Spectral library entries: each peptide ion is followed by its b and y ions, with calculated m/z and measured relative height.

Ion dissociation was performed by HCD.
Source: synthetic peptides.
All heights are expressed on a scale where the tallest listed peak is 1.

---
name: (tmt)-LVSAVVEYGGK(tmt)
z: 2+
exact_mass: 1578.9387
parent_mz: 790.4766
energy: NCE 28
peakList:
  - mz: 343.254
    intensity: 1.00
    ann: "b1"
  - mz: 376.276
    intensity: 0.15
    ann: "y1"
  - mz: 433.297
    intensity: 0.19
    ann: "y2"
  - mz: 442.323
    intensity: 0.90
    ann: "b2"
  - mz: 490.319
    intensity: 0.60
    ann: "y3"
  - mz: 529.355
    intensity: 0.35
    ann: "b3"
  - mz: 600.392
    intensity: 0.59
    ann: "b4"
  - mz: 653.382
    intensity: 0.79
    ann: "y4"
  - mz: 699.460
    intensity: 0.90
    ann: "b5"
  - mz: 782.425
    intensity: 0.75
    ann: "y5"
  - mz: 798.529
    intensity: 0.59
    ann: "b6"
  - mz: 881.493
    intensity: 0.85
    ann: "y6"
  - mz: 927.571
    intensity: 0.54
    ann: "b7"
  - mz: 980.561
    intensity: 0.41
    ann: "y7"
  - mz: 1051.599
    intensity: 0.19
    ann: "y8"
  - mz: 1090.635
    intensity: 0.24
    ann: "b8"
  - mz: 1138.631
    intensity: 0.69
    ann: "y9"
  - mz: 1147.656
    intensity: 0.09
    ann: "b9"
  - mz: 1204.677
    intensity: 0.04
    ann: "b10"
  - mz: 1237.699
    intensity: 0.49
    ann: "y10"

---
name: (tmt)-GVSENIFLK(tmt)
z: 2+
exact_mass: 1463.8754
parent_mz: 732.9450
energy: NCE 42
peakList:
  - mz: 287.192
    intensity: 0.55
    ann: "b1"
  - mz: 376.276
    intensity: 0.69
    ann: "y1"
  - mz: 386.260
    intensity: 0.39
    ann: "b2"
  - mz: 473.292
    intensity: 0.25
    ann: "b3"
  - mz: 489.360
    intensity: 0.36
    ann: "y2"
  - mz: 602.335
    intensity: 0.39
    ann: "b4"
  - mz: 636.428
    intensity: 0.37
    ann: "y3"
  - mz: 716.378
    intensity: 1.00
    ann: "b5"
  - mz: 749.512
    intensity: 0.08
    ann: "y4"
  - mz: 829.462
    intensity: 0.38
    ann: "b6"
  - mz: 863.555
    intensity: 0.07
    ann: "y5"
  - mz: 976.530
    intensity: 0.22
    ann: "b7"
  - mz: 992.598
    intensity: 0.03
    ann: "y6"
  - mz: 1079.630
    intensity: 0.07
    ann: "y7"
  - mz: 1089.614
    intensity: 0.07
    ann: "b8"
  - mz: 1178.698
    intensity: 0.01
    ann: "y8"

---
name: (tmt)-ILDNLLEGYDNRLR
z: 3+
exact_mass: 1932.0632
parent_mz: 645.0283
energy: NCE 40
peakList:
  - mz: 175.119
    intensity: 0.27
    ann: "y1"
  - mz: 222.656
    intensity: 0.02
    ann: "y3²⁺"
  - mz: 279.677
    intensity: 0.49
    ann: "y4²⁺"
  - mz: 288.203
    intensity: 0.09
    ann: "y2"
  - mz: 337.191
    intensity: 0.02
    ann: "y5²⁺"
  - mz: 343.254
    intensity: 0.22
    ann: "b1"
  - mz: 418.722
    intensity: 0.02
    ann: "y6²⁺"
  - mz: 444.304
    intensity: 0.01
    ann: "y3"
  - mz: 447.233
    intensity: 0.24
    ann: "y7²⁺"
  - mz: 456.338
    intensity: 0.14
    ann: "b2"
  - mz: 511.754
    intensity: 0.03
    ann: "y8²⁺"
  - mz: 558.347
    intensity: 0.13
    ann: "y4"
  - mz: 568.296
    intensity: 0.04
    ann: "y9²⁺"
  - mz: 571.365
    intensity: 0.62
    ann: "b3"
  - mz: 624.838
    intensity: 0.03
    ann: "y10²⁺"
  - mz: 681.860
    intensity: 0.18
    ann: "y11²⁺"
  - mz: 685.408
    intensity: 1.00
    ann: "b4"
  - mz: 739.373
    intensity: 0.03
    ann: "y12²⁺"
  - mz: 795.915
    intensity: 0.07
    ann: "y13²⁺"
  - mz: 798.492
    intensity: 0.40
    ann: "b5"
  - mz: 823.441
    intensity: 0.04
    ann: "b12²⁺"
  - mz: 836.437
    intensity: 0.01
    ann: "y6"
  - mz: 879.983
    intensity: 0.04
    ann: "b13²⁺"
  - mz: 893.459
    intensity: 0.08
    ann: "y7"
  - mz: 911.576
    intensity: 0.08
    ann: "b6"
  - mz: 1022.501
    intensity: 0.06
    ann: "y8"
  - mz: 1040.619
    intensity: 0.04
    ann: "b7"
  - mz: 1097.640
    intensity: 0.03
    ann: "b8"
  - mz: 1135.585
    intensity: 0.03
    ann: "y9"
  - mz: 1375.731
    intensity: 0.02
    ann: "b10"